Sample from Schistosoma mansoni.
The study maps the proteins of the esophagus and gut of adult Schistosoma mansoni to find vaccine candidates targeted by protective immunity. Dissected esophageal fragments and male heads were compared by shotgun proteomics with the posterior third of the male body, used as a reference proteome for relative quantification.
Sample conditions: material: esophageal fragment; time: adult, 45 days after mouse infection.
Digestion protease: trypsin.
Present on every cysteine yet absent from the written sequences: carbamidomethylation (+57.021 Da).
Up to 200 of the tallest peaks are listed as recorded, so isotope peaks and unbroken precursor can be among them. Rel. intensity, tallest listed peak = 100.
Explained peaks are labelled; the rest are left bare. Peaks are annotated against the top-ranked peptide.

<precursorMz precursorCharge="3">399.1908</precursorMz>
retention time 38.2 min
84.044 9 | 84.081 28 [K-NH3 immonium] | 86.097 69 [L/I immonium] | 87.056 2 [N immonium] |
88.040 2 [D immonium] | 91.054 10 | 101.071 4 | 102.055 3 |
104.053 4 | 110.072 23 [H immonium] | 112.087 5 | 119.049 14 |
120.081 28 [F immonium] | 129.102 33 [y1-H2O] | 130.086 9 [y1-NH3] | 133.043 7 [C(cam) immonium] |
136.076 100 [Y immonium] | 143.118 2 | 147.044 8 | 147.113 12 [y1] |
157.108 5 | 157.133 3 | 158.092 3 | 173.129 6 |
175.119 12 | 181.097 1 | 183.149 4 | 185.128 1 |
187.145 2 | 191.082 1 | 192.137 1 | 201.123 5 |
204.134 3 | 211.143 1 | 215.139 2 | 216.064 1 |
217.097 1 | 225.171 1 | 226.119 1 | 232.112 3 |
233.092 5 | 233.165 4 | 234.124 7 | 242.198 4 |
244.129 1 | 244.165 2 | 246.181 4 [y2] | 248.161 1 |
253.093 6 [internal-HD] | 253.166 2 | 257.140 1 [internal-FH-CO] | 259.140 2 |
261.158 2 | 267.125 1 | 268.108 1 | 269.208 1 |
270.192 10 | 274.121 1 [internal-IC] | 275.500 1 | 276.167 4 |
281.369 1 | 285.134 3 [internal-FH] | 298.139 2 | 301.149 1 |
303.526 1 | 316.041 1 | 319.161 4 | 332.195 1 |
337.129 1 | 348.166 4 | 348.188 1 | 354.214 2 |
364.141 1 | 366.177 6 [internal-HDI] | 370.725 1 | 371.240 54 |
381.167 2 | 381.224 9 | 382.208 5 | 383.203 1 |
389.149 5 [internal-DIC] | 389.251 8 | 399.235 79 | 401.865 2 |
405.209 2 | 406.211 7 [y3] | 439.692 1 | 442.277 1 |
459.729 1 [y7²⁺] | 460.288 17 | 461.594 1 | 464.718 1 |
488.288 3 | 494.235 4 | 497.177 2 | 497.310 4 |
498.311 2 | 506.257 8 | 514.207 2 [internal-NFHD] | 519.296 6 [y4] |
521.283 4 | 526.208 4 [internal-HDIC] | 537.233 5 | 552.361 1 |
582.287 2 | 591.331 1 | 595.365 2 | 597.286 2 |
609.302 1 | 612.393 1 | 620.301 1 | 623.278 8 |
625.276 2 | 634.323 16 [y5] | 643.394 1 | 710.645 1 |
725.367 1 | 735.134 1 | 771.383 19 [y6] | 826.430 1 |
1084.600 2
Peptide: YNFHDICVK - 99%
PTMs: only the fixed ones
Monoisotopic mass: 1194.5492 Da
Mass error: +1.2 ppm
Backbone bonds with an ion: 7 of 8
Precursor neutral mass: 1194.551 Da